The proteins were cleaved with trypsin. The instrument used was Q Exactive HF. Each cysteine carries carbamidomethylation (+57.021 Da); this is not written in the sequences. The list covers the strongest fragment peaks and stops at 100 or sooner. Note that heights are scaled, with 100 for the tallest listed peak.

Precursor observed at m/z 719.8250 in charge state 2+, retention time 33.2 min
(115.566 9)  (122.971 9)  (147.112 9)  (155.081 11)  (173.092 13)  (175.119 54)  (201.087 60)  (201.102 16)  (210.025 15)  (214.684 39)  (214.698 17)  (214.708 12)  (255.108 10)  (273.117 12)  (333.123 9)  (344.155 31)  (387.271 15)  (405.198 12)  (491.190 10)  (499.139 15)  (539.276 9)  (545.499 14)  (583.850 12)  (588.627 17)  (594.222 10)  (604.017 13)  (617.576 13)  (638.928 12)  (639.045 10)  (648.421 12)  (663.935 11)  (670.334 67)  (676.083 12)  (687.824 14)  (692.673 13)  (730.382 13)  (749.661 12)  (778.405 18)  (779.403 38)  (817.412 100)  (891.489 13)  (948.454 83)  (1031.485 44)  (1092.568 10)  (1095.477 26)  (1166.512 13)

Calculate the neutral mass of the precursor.
Subtract 1.00728 from the m/z and multiply the result by 2: 1437.635 Da.

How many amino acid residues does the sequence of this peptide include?
Peptide length = 13 residues.

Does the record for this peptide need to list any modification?
Yes, report oxidation on M5.

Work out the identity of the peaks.
175.119 [y1 +R], 387.271 [y3 +LV], 730.382 [y6 +NND], 817.412 [y7 +S], 948.454 [y8 +M], 1095.477 [y9 +M[+15.9949]], 1166.512 [y10 +A], 273.117 [b3 +ASN], 344.155 [b4 +A], 491.190 [b5 +M[+15.9949]], 1031.485 [y9-64], 255.108 [b3-18], 687.824 [precursor-64^2+], 333.123 [NAM[+15.9949] internal]

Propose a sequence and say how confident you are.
{"ASNAM[+15.9949]MSNNDLVR": "firm"}